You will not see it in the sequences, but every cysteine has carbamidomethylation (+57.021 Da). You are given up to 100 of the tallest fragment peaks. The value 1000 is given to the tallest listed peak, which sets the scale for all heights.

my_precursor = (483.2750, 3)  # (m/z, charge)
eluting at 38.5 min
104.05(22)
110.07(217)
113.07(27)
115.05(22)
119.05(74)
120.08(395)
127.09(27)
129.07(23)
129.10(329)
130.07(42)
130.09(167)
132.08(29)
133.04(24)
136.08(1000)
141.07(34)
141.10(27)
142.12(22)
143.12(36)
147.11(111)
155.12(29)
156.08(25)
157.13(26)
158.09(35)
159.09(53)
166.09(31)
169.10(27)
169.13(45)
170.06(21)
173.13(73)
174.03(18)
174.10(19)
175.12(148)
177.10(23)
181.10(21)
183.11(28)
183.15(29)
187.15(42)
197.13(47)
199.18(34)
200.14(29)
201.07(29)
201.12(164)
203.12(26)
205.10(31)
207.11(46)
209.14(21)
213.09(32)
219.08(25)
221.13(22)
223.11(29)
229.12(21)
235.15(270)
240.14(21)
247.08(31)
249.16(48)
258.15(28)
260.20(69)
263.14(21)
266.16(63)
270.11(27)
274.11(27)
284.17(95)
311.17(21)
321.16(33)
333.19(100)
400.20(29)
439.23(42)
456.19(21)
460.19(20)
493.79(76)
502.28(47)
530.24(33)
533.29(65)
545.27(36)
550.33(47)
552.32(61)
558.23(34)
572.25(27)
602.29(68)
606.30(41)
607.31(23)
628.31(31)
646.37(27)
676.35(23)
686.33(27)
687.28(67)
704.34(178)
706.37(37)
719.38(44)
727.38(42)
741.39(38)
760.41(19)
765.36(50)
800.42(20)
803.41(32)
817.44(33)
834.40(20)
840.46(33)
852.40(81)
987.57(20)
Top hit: GGAYIGEGRVEVLK
Estimated confidence: 0.90
Other contenders: nothing close
Mods: none; Formula: C64H106N18O20; Calculated mass: 1446.7831 Da; Precursor mass error: +13.9 ppm; Bonds covered: 6 of 13; From protein: Lysyl oxidase homolog 2 (LOXL2, Q9Y4K0); Protein positions: 330-343; Protein's organism: Homo sapiens; Order not shown by the fragments: A3-Y4, G6-E11
Peaks accounted for: 147.11: y1, 260.20: y2, 493.79: y9++, 550.33: y10++, 115.05: b2, 545.27: b11++, 129.10: y1-H2O, 130.09: y1-NH3, 158.09: a3, 400.20: int(GEGR), 136.08: imm(Y)

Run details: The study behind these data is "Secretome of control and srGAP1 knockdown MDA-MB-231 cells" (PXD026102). The sample under study is from Homo sapiens. The sample: strain: MDA-MB-231; material: conditioned medium (secretome); health: breast cancer; time: 48 h conditioning. Digest: trypsin. Instrument = Q Exactive HF.